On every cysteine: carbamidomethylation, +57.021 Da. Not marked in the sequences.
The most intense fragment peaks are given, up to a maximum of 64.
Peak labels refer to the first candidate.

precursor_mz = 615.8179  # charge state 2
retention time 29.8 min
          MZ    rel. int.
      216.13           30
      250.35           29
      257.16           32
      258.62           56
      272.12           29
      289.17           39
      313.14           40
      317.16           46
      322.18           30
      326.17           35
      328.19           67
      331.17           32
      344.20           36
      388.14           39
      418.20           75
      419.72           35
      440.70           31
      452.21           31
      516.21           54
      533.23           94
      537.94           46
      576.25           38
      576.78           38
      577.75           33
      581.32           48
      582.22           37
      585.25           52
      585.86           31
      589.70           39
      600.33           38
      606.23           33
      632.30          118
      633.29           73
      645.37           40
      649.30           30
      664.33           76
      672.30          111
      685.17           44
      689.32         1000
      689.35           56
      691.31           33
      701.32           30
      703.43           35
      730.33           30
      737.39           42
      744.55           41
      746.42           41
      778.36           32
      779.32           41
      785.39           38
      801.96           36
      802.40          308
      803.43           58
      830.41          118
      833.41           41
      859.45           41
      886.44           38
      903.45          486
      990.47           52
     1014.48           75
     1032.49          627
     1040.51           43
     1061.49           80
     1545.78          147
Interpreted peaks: 418.20 [y(3) +ENR], 533.23 [y(4) +D], 632.30 [y(5) +V], 689.32 [y(6) +G], 802.40 [y(7) +L], 903.45 [y(8) +T], 1032.49 [y(9) +E], 328.19 [b(3) +VVE], 516.21 [y(4)-NH3], 672.30 [y(6)-NH3], 785.39 [y(7)-NH3], 1014.48 [y(9)-H2O]
Candidates: {"VVETLGVDENR": "99%"}
PTMs: none | Calculated mass: 1229.6252 Da | Share of listed intensity explained: 57% | Measured neutral mass: 1229.621 Da | Order taken from the database: E9-R11

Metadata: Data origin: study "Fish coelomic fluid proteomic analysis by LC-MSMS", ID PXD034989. The digesting enzyme was trypsin. Which instrument? timsTOF Pro.